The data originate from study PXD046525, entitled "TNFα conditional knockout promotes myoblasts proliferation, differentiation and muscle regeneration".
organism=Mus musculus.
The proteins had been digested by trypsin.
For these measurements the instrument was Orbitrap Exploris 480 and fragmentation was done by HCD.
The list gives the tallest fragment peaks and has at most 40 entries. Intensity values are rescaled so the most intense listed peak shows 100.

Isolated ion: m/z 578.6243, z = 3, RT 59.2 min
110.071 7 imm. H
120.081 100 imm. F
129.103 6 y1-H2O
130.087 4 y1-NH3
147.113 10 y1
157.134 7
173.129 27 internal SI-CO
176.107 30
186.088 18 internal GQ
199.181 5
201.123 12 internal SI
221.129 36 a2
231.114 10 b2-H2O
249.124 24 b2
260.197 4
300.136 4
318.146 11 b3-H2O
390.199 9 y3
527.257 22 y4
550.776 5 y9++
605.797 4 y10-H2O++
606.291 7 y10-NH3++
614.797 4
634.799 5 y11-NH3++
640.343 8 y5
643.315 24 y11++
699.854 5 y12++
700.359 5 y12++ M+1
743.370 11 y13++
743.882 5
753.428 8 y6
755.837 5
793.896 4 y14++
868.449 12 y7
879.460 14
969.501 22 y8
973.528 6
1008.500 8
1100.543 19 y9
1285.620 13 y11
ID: FTSIGQMTDLIHNEK
Est. probability: 0.99
Competing matches: none in contention
Elemental formula: C75H120N20O25S | Calculated mass: 1732.8454 Da | Intensity explained: 83% | Cleavages seen: 12 of 14 | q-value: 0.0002 | Taxon: Mus musculus | Peptide ends: one end was not made by the enzyme